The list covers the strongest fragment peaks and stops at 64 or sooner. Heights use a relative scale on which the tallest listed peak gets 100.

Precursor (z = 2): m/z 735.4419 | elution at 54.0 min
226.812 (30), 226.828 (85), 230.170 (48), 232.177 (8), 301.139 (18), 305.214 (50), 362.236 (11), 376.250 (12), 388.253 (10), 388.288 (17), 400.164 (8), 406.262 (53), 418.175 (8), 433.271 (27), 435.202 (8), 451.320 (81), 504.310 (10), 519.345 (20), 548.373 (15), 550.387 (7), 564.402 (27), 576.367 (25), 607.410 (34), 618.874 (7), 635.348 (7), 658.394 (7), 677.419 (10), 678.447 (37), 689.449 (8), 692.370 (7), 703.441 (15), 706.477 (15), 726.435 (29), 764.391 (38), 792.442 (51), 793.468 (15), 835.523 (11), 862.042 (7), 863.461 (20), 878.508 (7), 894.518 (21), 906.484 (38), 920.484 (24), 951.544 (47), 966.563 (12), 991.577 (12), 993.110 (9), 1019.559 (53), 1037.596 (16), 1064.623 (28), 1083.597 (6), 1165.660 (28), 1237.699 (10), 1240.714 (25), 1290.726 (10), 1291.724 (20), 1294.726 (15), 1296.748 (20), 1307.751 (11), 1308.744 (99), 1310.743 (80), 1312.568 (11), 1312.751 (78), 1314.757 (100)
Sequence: [+304.2071]-TIGTDNLK[+304.2071]
Confidence in the match: near certain
Modifications: a TMTpro tag on the N-terminus and a TMTpro tag on K8 | Monoisotopic mass: 1468.8746 Da | Intensity explained: 37% | Bonds covered: 7 of 7 | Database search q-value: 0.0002 | Protein's organism: Bdellovibrio bacteriovorus | Measured neutral mass: 1468.869 Da | Residues whose order the peaks leave open: none
Assigned peaks: 451.320 y1, 564.402 y2, 678.447 y3, 793.468 y4, 894.518 y5, 951.544 y6, 1064.623 y7, 406.262 b1, 519.345 b2, 576.367 b3, 677.419 b4, 792.442 b5, 906.484 b6, 1019.559 b7, 548.373 a3, 991.577 a7, 726.435 prec-H2O++, 305.214 cleaved tag
Probably mixed in: [+304.2071]-QAMEVGVK[+304.2071]/2 at m/z 735.44, with 504.310 b2, 550.387 y2, 607.410 y3, 635.348 b3, 706.477 y4, 764.391 b4, 835.523 y5, 863.461 b5, 920.484 b6, 966.563 y6, 1037.596 y7

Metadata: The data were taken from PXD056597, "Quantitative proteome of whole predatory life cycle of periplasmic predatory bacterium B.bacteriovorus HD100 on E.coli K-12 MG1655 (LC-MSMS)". The sample analysed here came from Bdellovibrio bacteriovorus HD100. Recorded for this sample: strain: HD100 and K-12 MG1655; material: cell pellet; genotype: wild type; medium: Ca/HEPES buffer. Digestion of the proteins employed trypsin. Instrument | Orbitrap Fusion Lumos.